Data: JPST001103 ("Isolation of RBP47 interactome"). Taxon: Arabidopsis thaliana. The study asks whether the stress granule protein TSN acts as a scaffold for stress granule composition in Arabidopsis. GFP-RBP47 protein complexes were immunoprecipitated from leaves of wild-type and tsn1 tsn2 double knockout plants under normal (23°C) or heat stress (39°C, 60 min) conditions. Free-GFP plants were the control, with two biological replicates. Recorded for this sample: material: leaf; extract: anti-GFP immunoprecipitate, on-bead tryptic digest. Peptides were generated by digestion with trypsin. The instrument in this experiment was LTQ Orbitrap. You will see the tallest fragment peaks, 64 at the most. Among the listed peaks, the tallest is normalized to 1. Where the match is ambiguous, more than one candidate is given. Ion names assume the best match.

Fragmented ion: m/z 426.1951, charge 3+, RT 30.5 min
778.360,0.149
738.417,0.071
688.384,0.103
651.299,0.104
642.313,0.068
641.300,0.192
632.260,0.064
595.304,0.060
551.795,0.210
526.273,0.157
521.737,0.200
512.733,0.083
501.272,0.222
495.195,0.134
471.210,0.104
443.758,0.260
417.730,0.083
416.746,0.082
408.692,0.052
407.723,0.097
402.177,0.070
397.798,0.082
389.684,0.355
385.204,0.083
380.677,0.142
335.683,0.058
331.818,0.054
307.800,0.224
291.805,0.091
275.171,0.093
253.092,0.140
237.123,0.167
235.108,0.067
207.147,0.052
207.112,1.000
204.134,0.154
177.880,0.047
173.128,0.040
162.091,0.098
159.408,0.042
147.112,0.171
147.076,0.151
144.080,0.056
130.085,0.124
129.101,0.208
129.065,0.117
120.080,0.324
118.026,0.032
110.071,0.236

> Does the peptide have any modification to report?
No reportable modification.

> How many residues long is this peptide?
Peptide length = 11 residues.

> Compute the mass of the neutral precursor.
Applying (m/z − 1.00728) × 3 yields 1275.563 Da.

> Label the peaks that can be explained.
[(147.112, "y1 +K"), (526.273, "y5"), (641.300, "y6 +D"), (778.360, "y7 +H"), (389.684, "y7^2+"), (471.210, "y8^2+ +Y"), (521.737, "y9^2+ +T"), (235.108, "b2 +SF"), (129.101, "y1-18"), (130.085, "y1-17"), (380.677, "y7-18^2+"), (512.733, "y9-18^2+"), (207.112, "a2"), (129.065, "int. GA"), (253.092, "int. HD"), (402.177, "int. TYH"), (110.071, "immonium H"), (120.080, "immonium F")]

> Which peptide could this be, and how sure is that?
SFTYHDGANHK (confidence 99%)

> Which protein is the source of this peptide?
PWWP domain-containing protein 3 (PDP3, Q9FNE4), residues 660 to 670 (shared; other genes: 4).

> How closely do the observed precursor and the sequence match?
Calc. m/z 426.1950, error +0.2 ppm.

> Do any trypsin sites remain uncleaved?
There are none.

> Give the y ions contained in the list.
y1, y5, y6, y7, y8 and y9.